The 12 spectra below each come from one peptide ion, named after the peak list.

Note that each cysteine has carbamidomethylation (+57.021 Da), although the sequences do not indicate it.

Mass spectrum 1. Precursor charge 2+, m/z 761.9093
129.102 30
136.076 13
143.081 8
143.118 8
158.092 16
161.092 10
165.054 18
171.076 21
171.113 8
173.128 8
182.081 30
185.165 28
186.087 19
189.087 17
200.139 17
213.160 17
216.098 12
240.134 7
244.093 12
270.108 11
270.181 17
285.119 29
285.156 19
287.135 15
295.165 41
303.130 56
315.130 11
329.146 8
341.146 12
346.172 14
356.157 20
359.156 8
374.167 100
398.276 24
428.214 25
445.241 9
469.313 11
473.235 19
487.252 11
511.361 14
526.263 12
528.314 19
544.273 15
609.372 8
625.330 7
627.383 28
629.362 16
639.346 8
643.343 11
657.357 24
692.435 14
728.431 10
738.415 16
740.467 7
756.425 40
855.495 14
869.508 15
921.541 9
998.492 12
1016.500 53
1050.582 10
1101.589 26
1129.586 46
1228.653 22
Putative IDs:
- STNAVEGTAKGIVIY - very high, 99%
Precursor mass error: +0.1 ppm; Share of listed intensity explained: 64%
Interpreted peaks:
129.102 30 unassigned
136.076 13 Y immonium
143.081 8 unassigned
143.118 8 internal-AV-28
158.092 16 internal-NA-28
161.092 10 a(2)
165.054 18 unassigned
171.076 21 b(2)-18
171.113 8 internal-AV
173.128 8 unassigned
182.081 30 y(1)
185.165 28 internal-IV-28
186.087 19 internal-NA
189.087 17 b(2)
200.139 17 internal-AK
213.160 17 internal-IV
216.098 12 internal-TN
240.134 7 unassigned
244.093 12 unassigned
270.108 11 unassigned
270.181 17 internal-GIV
285.119 29 b(3)-18
285.156 19 internal-NAV
287.135 15 internal-TNA
295.165 41 y(2)
303.130 56 b(3)
315.130 11 unassigned
329.146 8 unassigned
341.146 12 unassigned
346.172 14 a(4)
356.157 20 b(4)-18
359.156 8 internal-EGTA
374.167 100 b(4)
398.276 24 internal-KGIV
428.214 25 unassigned
445.241 9 a(5)
469.313 11 unassigned
473.235 19 b(5)
487.252 11 unassigned
511.361 14 unassigned
526.263 12 unassigned
528.314 19 unassigned
544.273 15 unassigned
609.372 8 unassigned
625.330 7 unassigned
627.383 28 unassigned
629.362 16 unassigned
639.346 8 unassigned
643.343 11 unassigned
657.357 24 unassigned
692.435 14 y(6)
728.431 10 unassigned
738.415 16 unassigned
740.467 7 unassigned
756.425 40 unassigned
855.495 14 unassigned
869.508 15 unassigned
921.541 9 y(9)
998.492 12 b(11)-18
1016.500 53 b(11)
1050.582 10 y(10)
1101.589 26 a(12)
1129.586 46 b(12)
1228.653 22 b(13)

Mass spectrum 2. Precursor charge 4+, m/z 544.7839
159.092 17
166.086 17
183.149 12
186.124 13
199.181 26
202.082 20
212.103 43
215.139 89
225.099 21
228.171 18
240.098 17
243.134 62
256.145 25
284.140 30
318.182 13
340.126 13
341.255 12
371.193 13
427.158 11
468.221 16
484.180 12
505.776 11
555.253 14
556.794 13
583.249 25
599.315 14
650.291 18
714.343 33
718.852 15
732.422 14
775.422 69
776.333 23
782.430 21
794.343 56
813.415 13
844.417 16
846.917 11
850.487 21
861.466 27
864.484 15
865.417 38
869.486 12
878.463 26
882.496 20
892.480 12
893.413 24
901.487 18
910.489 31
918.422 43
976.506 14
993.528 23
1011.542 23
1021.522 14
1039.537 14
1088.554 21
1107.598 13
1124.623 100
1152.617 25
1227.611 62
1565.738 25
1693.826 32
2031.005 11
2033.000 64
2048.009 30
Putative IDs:
- LEQGKAKNPWPNVDSHSGVL - high, 90%
Precursor mass error: -0.4 ppm; Share of listed intensity explained: 23%
Interpreted peaks:
159.092 17 W immonium
166.086 17 unassigned
183.149 12 unassigned
186.124 13 unassigned
199.181 26 unassigned
202.082 20 unassigned
212.103 43 unassigned
215.139 89 a(2)
225.099 21 unassigned
228.171 18 unassigned
240.098 17 unassigned
243.134 62 b(2)
256.145 25 unassigned
284.140 30 unassigned
318.182 13 unassigned
340.126 13 unassigned
341.255 12 unassigned
371.193 13 b(3)
427.158 11 unassigned
468.221 16 unassigned
484.180 12 unassigned
505.776 11 unassigned
555.253 14 unassigned
556.794 13 unassigned
583.249 25 unassigned
599.315 14 y(6)
650.291 18 unassigned
714.343 33 y(7)
718.852 15 unassigned
732.422 14 unassigned
775.422 69 unassigned
776.333 23 unassigned
782.430 21 unassigned
794.343 56 unassigned
813.415 13 y(8)
844.417 16 unassigned
846.917 11 unassigned
850.487 21 unassigned
861.466 27 unassigned
864.484 15 unassigned
865.417 38 unassigned
869.486 12 b(8)
878.463 26 unassigned
882.496 20 unassigned
892.480 12 unassigned
893.413 24 unassigned
901.487 18 unassigned
910.489 31 unassigned
918.422 43 unassigned
976.506 14 unassigned
993.528 23 unassigned
1011.542 23 unassigned
1021.522 14 unassigned
1039.537 14 unassigned
1088.554 21 unassigned
1107.598 13 unassigned
1124.623 100 a(10)
1152.617 25 b(10)
1227.611 62 unassigned
1565.738 25 unassigned
1693.826 32 unassigned
2031.005 11 unassigned
2033.000 64 unassigned
2048.009 30 unassigned

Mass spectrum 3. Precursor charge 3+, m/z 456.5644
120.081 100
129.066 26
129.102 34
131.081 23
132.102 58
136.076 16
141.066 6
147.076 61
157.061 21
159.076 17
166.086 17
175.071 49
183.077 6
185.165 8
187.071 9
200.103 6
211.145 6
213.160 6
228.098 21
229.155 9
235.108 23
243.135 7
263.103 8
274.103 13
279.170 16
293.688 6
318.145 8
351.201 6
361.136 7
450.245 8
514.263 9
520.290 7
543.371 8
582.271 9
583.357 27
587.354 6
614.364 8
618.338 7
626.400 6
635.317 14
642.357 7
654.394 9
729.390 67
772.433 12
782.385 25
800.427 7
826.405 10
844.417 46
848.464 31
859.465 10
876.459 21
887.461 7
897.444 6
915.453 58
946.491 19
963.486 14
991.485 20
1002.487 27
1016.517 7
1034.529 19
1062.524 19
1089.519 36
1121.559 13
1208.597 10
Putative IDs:
- SSADSKREIDFL - high, 90%
Precursor mass error: -1.1 ppm; Share of listed intensity explained: 32%
Interpreted peaks:
120.081 100 F immonium
129.066 26 unassigned
129.102 34 unassigned
131.081 23 unassigned
132.102 58 y(1)
136.076 16 unassigned
141.066 6 unassigned
147.076 61 a(2)
157.061 21 b(2)-18
159.076 17 unassigned
166.086 17 unassigned
175.071 49 b(2)
183.077 6 unassigned
185.165 8 unassigned
187.071 9 unassigned
200.103 6 unassigned
211.145 6 unassigned
213.160 6 unassigned
228.098 21 b(3)-18
229.155 9 unassigned
235.108 23 unassigned
243.135 7 unassigned
263.103 8 unassigned
274.103 13 internal-SAD
279.170 16 y(2)
293.688 6 unassigned
318.145 8 unassigned
351.201 6 unassigned
361.136 7 b(4)
450.245 8 unassigned
514.263 9 internal-REID
520.290 7 unassigned
543.371 8 unassigned
582.271 9 unassigned
583.357 27 unassigned
587.354 6 unassigned
614.364 8 unassigned
618.338 7 unassigned
626.400 6 unassigned
635.317 14 unassigned
642.357 7 unassigned
654.394 9 unassigned
729.390 67 unassigned
772.433 12 unassigned
782.385 25 unassigned
800.427 7 unassigned
826.405 10 unassigned
844.417 46 unassigned
848.464 31 unassigned
859.465 10 unassigned
876.459 21 unassigned
887.461 7 unassigned
897.444 6 unassigned
915.453 58 unassigned
946.491 19 unassigned
963.486 14 unassigned
991.485 20 unassigned
1002.487 27 unassigned
1016.517 7 unassigned
1034.529 19 unassigned
1062.524 19 unassigned
1089.519 36 b(10)
1121.559 13 unassigned
1208.597 10 unassigned

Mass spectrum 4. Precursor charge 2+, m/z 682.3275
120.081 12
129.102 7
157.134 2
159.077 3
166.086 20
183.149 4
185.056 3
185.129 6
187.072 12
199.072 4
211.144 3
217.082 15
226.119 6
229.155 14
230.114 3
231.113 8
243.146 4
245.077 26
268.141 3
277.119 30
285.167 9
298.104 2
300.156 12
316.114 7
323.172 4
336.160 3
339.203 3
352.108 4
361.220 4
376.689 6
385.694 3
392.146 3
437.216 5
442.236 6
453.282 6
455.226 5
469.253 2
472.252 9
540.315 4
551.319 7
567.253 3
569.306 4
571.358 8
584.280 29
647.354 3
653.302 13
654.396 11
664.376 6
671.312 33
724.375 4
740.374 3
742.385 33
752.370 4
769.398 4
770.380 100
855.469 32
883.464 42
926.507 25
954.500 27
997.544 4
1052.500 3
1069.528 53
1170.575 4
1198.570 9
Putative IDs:
- RQPSDSVLADEF - very high, 99%
Precursor mass error: -0.8 ppm; Share of listed intensity explained: 80%
Interpreted peaks:
120.081 12 F immonium
129.102 7 unassigned
157.134 2 internal-LA-28
159.077 3 internal-AD-28
166.086 20 y(1)
183.149 4 unassigned
185.056 3 unassigned
185.129 6 internal-LA
187.072 12 internal-AD
199.072 4 unassigned
211.144 3 unassigned
217.082 15 internal-DE-28
226.119 6 internal-QP
229.155 14 unassigned
230.114 3 unassigned
231.113 8 unassigned
243.146 4 unassigned
245.077 26 internal-DE
268.141 3 b(2)-17
277.119 30 y(2)-18
285.167 9 b(2)
298.104 2 internal-ADE-18
300.156 12 internal-LAD
316.114 7 internal-ADE
323.172 4 unassigned
336.160 3 b(6)(2+)
339.203 3 unassigned
352.108 4 unassigned
361.220 4 unassigned
376.689 6 b(7)-18(2+)
385.694 3 b(7)(2+)
392.146 3 y(3)-18
437.216 5 unassigned
442.236 6 b(8)(2+)
453.282 6 unassigned
455.226 5 unassigned
469.253 2 b(4)
472.252 9 unassigned
540.315 4 unassigned
551.319 7 unassigned
567.253 3 b(5)-17
569.306 4 unassigned
571.358 8 unassigned
584.280 29 b(5)
647.354 3 unassigned
653.302 13 b(6)-18
654.396 11 unassigned
664.376 6 unassigned
671.312 33 b(6)
724.375 4 unassigned
740.374 3 unassigned
742.385 33 a(7)
752.370 4 b(7)-18
769.398 4 unassigned
770.380 100 b(7)
855.469 32 a(8)
883.464 42 b(8)
926.507 25 a(9)
954.500 27 b(9)
997.544 4 unassigned
1052.500 3 b(10)-17
1069.528 53 b(10)
1170.575 4 a(11)
1198.570 9 b(11)

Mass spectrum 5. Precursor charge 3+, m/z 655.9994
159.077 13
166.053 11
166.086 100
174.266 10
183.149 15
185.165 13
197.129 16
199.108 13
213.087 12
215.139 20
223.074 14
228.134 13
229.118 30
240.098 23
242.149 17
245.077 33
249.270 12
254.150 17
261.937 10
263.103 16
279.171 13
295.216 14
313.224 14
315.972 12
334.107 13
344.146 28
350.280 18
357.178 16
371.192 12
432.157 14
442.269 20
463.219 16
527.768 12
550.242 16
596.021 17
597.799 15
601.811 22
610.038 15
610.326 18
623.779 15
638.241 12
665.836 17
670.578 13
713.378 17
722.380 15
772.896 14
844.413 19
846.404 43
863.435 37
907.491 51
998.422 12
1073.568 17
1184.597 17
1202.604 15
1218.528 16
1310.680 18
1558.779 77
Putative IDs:
- KAIEM[Oxidation]EQKVEQLDEIF - very high, 99%
Precursor mass error: -0.1 ppm; Share of listed intensity explained: 39%
Interpreted peaks:
159.077 13 unassigned
166.053 11 unassigned
166.086 100 y(1)
174.266 10 unassigned
183.149 15 unassigned
185.165 13 unassigned
197.129 16 unassigned
199.108 13 unassigned
213.087 12 unassigned
215.139 20 unassigned
223.074 14 unassigned
228.134 13 unassigned
229.118 30 unassigned
240.098 23 unassigned
242.149 17 unassigned
245.077 33 unassigned
249.270 12 unassigned
254.150 17 unassigned
261.937 10 unassigned
263.103 16 unassigned
279.171 13 y(2)
295.216 14 b(3)-18
313.224 14 b(3)
315.972 12 unassigned
334.107 13 unassigned
344.146 28 unassigned
350.280 18 unassigned
357.178 16 internal-VEQ
371.192 12 internal-EQL
432.157 14 unassigned
442.269 20 b(4)
463.219 16 unassigned
527.768 12 unassigned
550.242 16 unassigned
596.021 17 unassigned
597.799 15 unassigned
601.811 22 b(10)(2+)
610.038 15 unassigned
610.326 18 unassigned
623.779 15 unassigned
638.241 12 unassigned
665.836 17 b(11)(2+)
670.578 13 unassigned
713.378 17 b(12)-18(2+)
722.380 15 b(12)(2+)
772.896 14 unassigned
844.413 19 b(14)(2+)
846.404 43 b(7)
863.435 37 unassigned
907.491 51 unassigned
998.422 12 unassigned
1073.568 17 b(9)
1184.597 17 b(10)-18
1202.604 15 b(10)
1218.528 16 unassigned
1310.680 18 unassigned
1558.779 77 b(13)

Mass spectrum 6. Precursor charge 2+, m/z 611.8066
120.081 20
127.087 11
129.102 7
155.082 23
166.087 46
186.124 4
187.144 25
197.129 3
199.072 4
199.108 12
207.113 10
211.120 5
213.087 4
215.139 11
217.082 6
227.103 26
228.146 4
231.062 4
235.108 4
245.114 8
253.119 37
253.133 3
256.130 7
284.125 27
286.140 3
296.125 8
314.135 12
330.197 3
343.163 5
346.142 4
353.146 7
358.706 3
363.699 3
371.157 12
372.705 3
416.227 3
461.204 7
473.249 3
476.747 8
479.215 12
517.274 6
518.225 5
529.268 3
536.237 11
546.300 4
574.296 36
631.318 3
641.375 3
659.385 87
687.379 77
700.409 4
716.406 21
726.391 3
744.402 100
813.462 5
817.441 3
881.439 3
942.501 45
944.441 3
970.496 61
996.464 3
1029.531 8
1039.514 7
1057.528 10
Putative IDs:
- ARSTTGIGPESF - very high, 99%
Precursor mass error: -0.3 ppm; Share of listed intensity explained: 85%
Interpreted peaks:
120.081 20 F immonium
127.087 11 internal-GP-28
129.102 7 unassigned
155.082 23 internal-GP
166.087 46 y(1)
186.124 4 unassigned
187.144 25 unassigned
197.129 3 unassigned
199.072 4 internal-ES-18
199.108 12 internal-PE-28
207.113 10 unassigned
211.120 5 b(2)-17
213.087 4 unassigned
215.139 11 unassigned
217.082 6 internal-ES
227.103 26 internal-PE
228.146 4 b(2)
231.062 4 unassigned
235.108 4 y(2)-18
245.114 8 unassigned
253.119 37 y(2)
253.133 3 unassigned
256.130 7 unassigned
284.125 27 internal-GPE
286.140 3 unassigned
296.125 8 internal-PES-18
314.135 12 internal-PES
330.197 3 unassigned
343.163 5 unassigned
346.142 4 unassigned
353.146 7 unassigned
358.706 3 unassigned
363.699 3 b(8)-18(2+)
371.157 12 internal-GPES
372.705 3 b(8)(2+)
416.227 3 b(4)
461.204 7 y(4)-18
473.249 3 unassigned
476.747 8 b(10)-18(2+)
479.215 12 y(4)
517.274 6 b(5)
518.225 5 y(5)-18
529.268 3 b(11)(2+)
536.237 11 y(5)
546.300 4 a(6)
574.296 36 b(6)
631.318 3 unassigned
641.375 3 unassigned
659.385 87 a(7)
687.379 77 b(7)
700.409 4 unassigned
716.406 21 a(8)
726.391 3 b(8)-18
744.402 100 b(8)
813.462 5 unassigned
817.441 3 unassigned
881.439 3 unassigned
942.501 45 a(10)
944.441 3 unassigned
970.496 61 b(10)
996.464 3 unassigned
1029.531 8 a(11)
1039.514 7 b(11)-18
1057.528 10 b(11)

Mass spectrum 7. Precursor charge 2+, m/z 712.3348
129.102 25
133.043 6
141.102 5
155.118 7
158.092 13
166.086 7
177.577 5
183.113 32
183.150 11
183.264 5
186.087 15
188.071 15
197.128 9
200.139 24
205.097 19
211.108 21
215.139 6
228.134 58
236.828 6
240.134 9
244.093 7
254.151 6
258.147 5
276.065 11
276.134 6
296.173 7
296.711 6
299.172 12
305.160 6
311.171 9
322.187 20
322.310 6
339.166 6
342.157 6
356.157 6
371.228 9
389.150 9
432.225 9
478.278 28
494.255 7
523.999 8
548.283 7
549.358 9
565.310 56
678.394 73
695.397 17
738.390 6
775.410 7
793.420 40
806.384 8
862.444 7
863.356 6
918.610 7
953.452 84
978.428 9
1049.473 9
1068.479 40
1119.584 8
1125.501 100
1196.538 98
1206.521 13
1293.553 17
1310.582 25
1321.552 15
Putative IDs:
- LNAGDCDLSGVRF - very high, 99%
Precursor mass error: -0.8 ppm; Share of listed intensity explained: 70%
Interpreted peaks:
129.102 25 unassigned
133.043 6 C(cam) immonium
141.102 5 unassigned
155.118 7 unassigned
158.092 13 internal-NA-28
166.086 7 y(1)
177.577 5 unassigned
183.113 32 unassigned
183.150 11 unassigned
183.264 5 unassigned
186.087 15 internal-NA
188.071 15 unassigned
197.128 9 unassigned
200.139 24 a(2)
205.097 19 unassigned
211.108 21 b(2)-17
215.139 6 unassigned
228.134 58 b(2)
236.828 6 unassigned
240.134 9 internal-LSG-18
244.093 7 internal-AGD
254.151 6 unassigned
258.147 5 internal-LSG
276.065 11 internal-DC
276.134 6 unassigned
296.173 7 unassigned
296.711 6 unassigned
299.172 12 b(3)
305.160 6 y(2)-17
311.171 9 unassigned
322.187 20 y(2)
322.310 6 unassigned
339.166 6 b(4)-17
342.157 6 unassigned
356.157 6 unassigned
371.228 9 unassigned
389.150 9 internal-CDL
432.225 9 unassigned
478.278 28 y(4)
494.255 7 unassigned
523.999 8 unassigned
548.283 7 y(5)-17
549.358 9 unassigned
565.310 56 y(5)
678.394 73 y(6)
695.397 17 unassigned
738.390 6 unassigned
775.410 7 y(7)-18
793.420 40 y(7)
806.384 8 unassigned
862.444 7 unassigned
863.356 6 unassigned
918.610 7 unassigned
953.452 84 y(8)
978.428 9 unassigned
1049.473 9 unassigned
1068.479 40 y(9)
1119.584 8 unassigned
1125.501 100 y(10)
1196.538 98 y(11)
1206.521 13 unassigned
1293.553 17 y(12)-17
1310.582 25 y(12)
1321.552 15 unassigned

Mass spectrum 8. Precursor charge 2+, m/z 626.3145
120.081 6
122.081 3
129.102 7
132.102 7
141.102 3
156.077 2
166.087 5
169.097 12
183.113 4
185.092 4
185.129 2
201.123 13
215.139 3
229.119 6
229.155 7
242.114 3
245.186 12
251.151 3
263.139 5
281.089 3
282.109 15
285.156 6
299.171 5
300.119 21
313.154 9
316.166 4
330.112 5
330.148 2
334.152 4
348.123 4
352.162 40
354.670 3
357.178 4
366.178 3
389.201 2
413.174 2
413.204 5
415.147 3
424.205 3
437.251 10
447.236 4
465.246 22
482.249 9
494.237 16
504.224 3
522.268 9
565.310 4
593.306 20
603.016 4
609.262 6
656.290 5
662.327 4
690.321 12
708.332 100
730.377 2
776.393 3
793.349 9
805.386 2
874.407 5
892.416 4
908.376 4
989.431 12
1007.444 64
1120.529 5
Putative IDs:
- VDHLGADPSDLL - very high, 99%
Precursor mass error: +0.1 ppm; Share of listed intensity explained: 70%
Interpreted peaks:
120.081 6 unassigned
122.081 3 unassigned
129.102 7 unassigned
132.102 7 y(1)
141.102 3 unassigned
156.077 2 unassigned
166.087 5 unassigned
169.097 12 unassigned
183.113 4 unassigned
185.092 4 internal-PS
185.129 2 unassigned
201.123 13 internal-DL-28
215.139 3 unassigned
229.119 6 internal-DL
229.155 7 unassigned
242.114 3 unassigned
245.186 12 y(2)
251.151 3 internal-HL
263.139 5 unassigned
281.089 3 unassigned
282.109 15 internal-DPS-18
285.156 6 unassigned
299.171 5 unassigned
300.119 21 internal-DPS
313.154 9 unassigned
316.166 4 unassigned
330.112 5 unassigned
330.148 2 unassigned
334.152 4 b(3)-18
348.123 4 unassigned
352.162 40 b(3)
354.670 3 b(7)(2+)
357.178 4 internal-LGAD
366.178 3 internal-DHL
389.201 2 unassigned
413.174 2 unassigned
413.204 5 internal-PSDL
415.147 3 internal-DPSD
424.205 3 unassigned
437.251 10 a(4)
447.236 4 unassigned
465.246 22 b(4)
482.249 9 unassigned
494.237 16 unassigned
504.224 3 b(10)(2+)
522.268 9 b(5)
565.310 4 a(6)
593.306 20 b(6)
603.016 4 unassigned
609.262 6 unassigned
656.290 5 unassigned
662.327 4 unassigned
690.321 12 b(7)-18
708.332 100 b(7)
730.377 2 unassigned
776.393 3 unassigned
793.349 9 unassigned
805.386 2 b(8)
874.407 5 b(9)-18
892.416 4 b(9)
908.376 4 unassigned
989.431 12 b(10)-18
1007.444 64 b(10)
1120.529 5 b(11)

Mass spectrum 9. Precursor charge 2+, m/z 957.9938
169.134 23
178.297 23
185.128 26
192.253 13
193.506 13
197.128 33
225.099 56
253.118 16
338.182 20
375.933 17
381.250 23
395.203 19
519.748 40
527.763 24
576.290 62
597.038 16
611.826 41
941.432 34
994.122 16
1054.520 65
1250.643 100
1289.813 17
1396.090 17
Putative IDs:
- SHLGKSESDLPVIAIDSF - high, 90%
Precursor mass error: -0.2 ppm; Share of listed intensity explained: 70%
Interpreted peaks:
169.134 23 internal-PV-28
178.297 23 unassigned
185.128 26 internal-IA
192.253 13 unassigned
193.506 13 unassigned
197.128 33 internal-PV
225.099 56 b(2)
253.118 16 y(2)
338.182 20 b(3)
375.933 17 unassigned
381.250 23 internal-PVIA
395.203 19 b(4)
519.748 40 unassigned
527.763 24 b(10)(2+)
576.290 62 b(11)(2+)
597.038 16 unassigned
611.826 41 unassigned
941.432 34 b(9)
994.122 16 unassigned
1054.520 65 b(10)
1250.643 100 b(12)
1289.813 17 unassigned
1396.090 17 unassigned

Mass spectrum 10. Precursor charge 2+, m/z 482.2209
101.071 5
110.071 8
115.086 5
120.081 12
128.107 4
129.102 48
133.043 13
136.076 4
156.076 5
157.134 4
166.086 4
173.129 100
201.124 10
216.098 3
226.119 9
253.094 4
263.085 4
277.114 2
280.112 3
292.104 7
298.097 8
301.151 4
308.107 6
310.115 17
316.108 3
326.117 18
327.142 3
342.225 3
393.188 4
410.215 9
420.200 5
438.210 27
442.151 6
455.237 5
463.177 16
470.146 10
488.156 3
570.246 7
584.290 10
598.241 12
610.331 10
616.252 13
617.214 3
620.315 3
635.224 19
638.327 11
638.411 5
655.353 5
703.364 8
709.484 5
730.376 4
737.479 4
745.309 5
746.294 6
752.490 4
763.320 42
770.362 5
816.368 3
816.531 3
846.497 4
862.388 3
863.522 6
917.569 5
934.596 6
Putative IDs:
- TVKGDHCF - very high, 99%
Precursor mass error: -0.8 ppm; Share of listed intensity explained: 59%
Interpreted peaks:
101.071 5 unassigned
110.071 8 H immonium
115.086 5 unassigned
120.081 12 F immonium
128.107 4 unassigned
129.102 48 unassigned
133.043 13 C(cam) immonium
136.076 4 unassigned
156.076 5 unassigned
157.134 4 unassigned
166.086 4 y(1)
173.129 100 a(2)
201.124 10 b(2)
216.098 3 unassigned
226.119 9 unassigned
253.094 4 internal-DH
263.085 4 unassigned
277.114 2 unassigned
280.112 3 unassigned
292.104 7 unassigned
298.097 8 internal-HC
301.151 4 internal-KGD
308.107 6 y(2)-18
310.115 17 internal-GDH
316.108 3 unassigned
326.117 18 y(2)
327.142 3 unassigned
342.225 3 unassigned
393.188 4 unassigned
410.215 9 unassigned
420.200 5 unassigned
438.210 27 internal-KGDH
442.151 6 unassigned
455.237 5 unassigned
463.177 16 y(3)
470.146 10 internal-GDHC
488.156 3 unassigned
570.246 7 unassigned
584.290 10 unassigned
598.241 12 unassigned
610.331 10 a(6)
616.252 13 unassigned
617.214 3 y(5)-18
620.315 3 b(6)-18
635.224 19 y(5)
638.327 11 b(6)
638.411 5 unassigned
655.353 5 unassigned
703.364 8 unassigned
709.484 5 unassigned
730.376 4 unassigned
737.479 4 unassigned
745.309 5 y(6)-18
746.294 6 y(6)-17
752.490 4 unassigned
763.320 42 y(6)
770.362 5 unassigned
816.368 3 unassigned
816.531 3 unassigned
846.497 4 unassigned
862.388 3 y(7)
863.522 6 unassigned
917.569 5 unassigned
934.596 6 unassigned

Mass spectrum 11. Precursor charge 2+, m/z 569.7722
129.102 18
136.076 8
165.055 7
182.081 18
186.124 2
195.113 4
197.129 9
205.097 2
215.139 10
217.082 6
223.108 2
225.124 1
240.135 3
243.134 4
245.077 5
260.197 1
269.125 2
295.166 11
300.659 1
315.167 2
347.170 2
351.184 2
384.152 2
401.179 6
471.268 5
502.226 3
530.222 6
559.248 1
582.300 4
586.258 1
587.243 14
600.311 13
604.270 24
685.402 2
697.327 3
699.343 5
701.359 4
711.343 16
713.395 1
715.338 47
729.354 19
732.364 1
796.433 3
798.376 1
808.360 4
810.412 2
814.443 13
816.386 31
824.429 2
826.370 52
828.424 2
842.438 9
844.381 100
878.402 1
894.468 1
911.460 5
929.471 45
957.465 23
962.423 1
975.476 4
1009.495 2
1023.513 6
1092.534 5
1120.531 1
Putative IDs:
- DEREGKEIY - very high, 99%
Precursor mass error: -0.3 ppm; Share of listed intensity explained: 67%
Interpreted peaks:
129.102 18 unassigned
136.076 8 Y immonium
165.055 7 unassigned
182.081 18 y(1)
186.124 2 internal-GK
195.113 4 unassigned
197.129 9 unassigned
205.097 2 unassigned
215.139 10 internal-EI-28
217.082 6 a(2)
223.108 2 unassigned
225.124 1 internal-EI-18
240.135 3 unassigned
243.134 4 internal-EI
245.077 5 b(2)
260.197 1 unassigned
269.125 2 unassigned
295.166 11 y(2)
300.659 1 unassigned
315.167 2 internal-EGK
347.170 2 unassigned
351.184 2 unassigned
384.152 2 b(3)-17
401.179 6 b(3)
471.268 5 internal-REGK
502.226 3 a(4)
530.222 6 b(4)
559.248 1 a(5)
582.300 4 unassigned
586.258 1 unassigned
587.243 14 b(5)
600.311 13 unassigned
604.270 24 unassigned
685.402 2 unassigned
697.327 3 b(6)-18
699.343 5 unassigned
701.359 4 unassigned
711.343 16 unassigned
713.395 1 unassigned
715.338 47 b(6)
729.354 19 unassigned
732.364 1 unassigned
796.433 3 unassigned
798.376 1 unassigned
808.360 4 unassigned
810.412 2 unassigned
814.443 13 unassigned
816.386 31 a(7)
824.429 2 unassigned
826.370 52 b(7)-18
828.424 2 unassigned
842.438 9 unassigned
844.381 100 b(7)
878.402 1 unassigned
894.468 1 y(7)
911.460 5 unassigned
929.471 45 a(8)
957.465 23 b(8)
962.423 1 unassigned
975.476 4 unassigned
1009.495 2 unassigned
1023.513 6 y(8)
1092.534 5 unassigned
1120.531 1 unassigned

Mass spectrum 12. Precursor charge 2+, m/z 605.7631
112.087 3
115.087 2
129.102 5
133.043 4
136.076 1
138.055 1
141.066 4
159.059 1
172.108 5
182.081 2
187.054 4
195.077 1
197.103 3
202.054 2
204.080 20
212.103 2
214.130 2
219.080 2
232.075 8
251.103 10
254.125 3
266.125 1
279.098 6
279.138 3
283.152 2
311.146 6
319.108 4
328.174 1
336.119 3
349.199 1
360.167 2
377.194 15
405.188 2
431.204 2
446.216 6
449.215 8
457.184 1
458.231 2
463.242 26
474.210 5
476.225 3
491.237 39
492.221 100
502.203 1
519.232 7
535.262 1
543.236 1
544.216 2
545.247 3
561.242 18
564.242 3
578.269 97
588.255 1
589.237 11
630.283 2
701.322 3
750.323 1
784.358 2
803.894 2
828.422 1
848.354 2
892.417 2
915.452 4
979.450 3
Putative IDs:
- CASGGKDGQAM[Oxidation]L - high, 90%
Precursor mass error: -0.1 ppm; Share of listed intensity explained: 15%
Interpreted peaks:
112.087 3 unassigned
115.087 2 unassigned
129.102 5 unassigned
133.043 4 a(1)
136.076 1 unassigned
138.055 1 unassigned
141.066 4 unassigned
159.059 1 unassigned
172.108 5 unassigned
182.081 2 unassigned
187.054 4 unassigned
195.077 1 unassigned
197.103 3 unassigned
202.054 2 unassigned
204.080 20 a(2)
212.103 2 unassigned
214.130 2 unassigned
219.080 2 unassigned
232.075 8 b(2)
251.103 10 unassigned
254.125 3 unassigned
266.125 1 unassigned
279.098 6 unassigned
279.138 3 y(2)
283.152 2 unassigned
311.146 6 unassigned
319.108 4 b(3)
328.174 1 unassigned
336.119 3 unassigned
349.199 1 unassigned
360.167 2 unassigned
377.194 15 unassigned
405.188 2 unassigned
431.204 2 unassigned
446.216 6 unassigned
449.215 8 unassigned
457.184 1 unassigned
458.231 2 unassigned
463.242 26 unassigned
474.210 5 unassigned
476.225 3 unassigned
491.237 39 unassigned
492.221 100 unassigned
502.203 1 unassigned
519.232 7 unassigned
535.262 1 y(5)
543.236 1 b(6)-18
544.216 2 b(6)-17
545.247 3 unassigned
561.242 18 b(6)
564.242 3 unassigned
578.269 97 unassigned
588.255 1 unassigned
589.237 11 unassigned
630.283 2 unassigned
701.322 3 unassigned
750.323 1 unassigned
784.358 2 unassigned
803.894 2 unassigned
828.422 1 y(9)-64
848.354 2 unassigned
892.417 2 y(9)
915.452 4 y(10)-64
979.450 3 y(10)

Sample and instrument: Sample source (organism): Caenorhabditis elegans. Proteins were cut into peptides with chymotrypsin.